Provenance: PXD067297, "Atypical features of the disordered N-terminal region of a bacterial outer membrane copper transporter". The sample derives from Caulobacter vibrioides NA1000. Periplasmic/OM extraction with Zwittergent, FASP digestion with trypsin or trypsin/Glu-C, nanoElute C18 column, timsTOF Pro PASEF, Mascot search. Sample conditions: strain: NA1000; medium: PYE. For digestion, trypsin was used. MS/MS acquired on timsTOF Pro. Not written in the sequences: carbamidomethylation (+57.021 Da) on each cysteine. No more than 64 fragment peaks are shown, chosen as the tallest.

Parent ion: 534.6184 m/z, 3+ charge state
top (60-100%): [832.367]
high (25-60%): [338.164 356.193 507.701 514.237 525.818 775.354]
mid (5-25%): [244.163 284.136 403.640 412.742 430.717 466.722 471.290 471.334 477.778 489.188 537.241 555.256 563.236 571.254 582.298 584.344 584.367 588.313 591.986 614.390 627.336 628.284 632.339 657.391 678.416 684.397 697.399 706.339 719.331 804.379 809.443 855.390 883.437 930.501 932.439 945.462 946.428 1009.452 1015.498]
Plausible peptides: {"GYHGVGFGGISVGGIPK": "probable, 90%"}
Modified residues: none | Molecular formula: C74H112N20O20 | Calculated monoisotopic mass: 1600.8362 Da | Mass error: -1.7 ppm | Matched intensity: 32% | Source protein: Omega-aminotransferase (aptA, Q9A3Q9) | Position in protein: 144-160 | Species: Caulobacter vibrioides
Matched peaks: 244.163 [y2], 471.290 [y5], 514.237 [b5], 571.254 [b6], 657.391 [y7], 775.354 [b8], 804.379 [a9], 832.367 [b9], 945.462 [b10]